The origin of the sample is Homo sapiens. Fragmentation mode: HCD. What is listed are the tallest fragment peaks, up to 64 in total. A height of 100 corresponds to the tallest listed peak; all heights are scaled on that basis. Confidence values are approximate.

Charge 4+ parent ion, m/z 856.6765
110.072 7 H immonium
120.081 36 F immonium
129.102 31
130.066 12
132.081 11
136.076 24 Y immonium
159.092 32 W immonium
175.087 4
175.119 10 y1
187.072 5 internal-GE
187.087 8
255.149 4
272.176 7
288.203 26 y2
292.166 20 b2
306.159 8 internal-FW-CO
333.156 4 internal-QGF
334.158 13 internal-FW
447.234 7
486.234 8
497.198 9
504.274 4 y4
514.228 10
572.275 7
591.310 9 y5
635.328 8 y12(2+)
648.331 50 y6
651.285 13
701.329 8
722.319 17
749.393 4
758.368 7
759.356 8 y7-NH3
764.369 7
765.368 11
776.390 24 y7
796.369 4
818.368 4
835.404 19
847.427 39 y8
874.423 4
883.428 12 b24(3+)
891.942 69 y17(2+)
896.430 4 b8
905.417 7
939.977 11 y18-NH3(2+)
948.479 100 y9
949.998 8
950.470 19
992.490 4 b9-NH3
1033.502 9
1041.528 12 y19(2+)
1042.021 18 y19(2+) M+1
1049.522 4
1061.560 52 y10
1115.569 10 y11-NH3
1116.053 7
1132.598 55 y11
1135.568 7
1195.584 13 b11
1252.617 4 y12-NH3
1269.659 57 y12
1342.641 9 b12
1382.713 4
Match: YKQGFGSQLGEFWLGNDNIHALTAQGSSELR
Probability correct: 0.99
PTMs: none; Molecular formula: C152H227N43O48; Cleavages seen: 16 of 30; Organism: Homo sapiens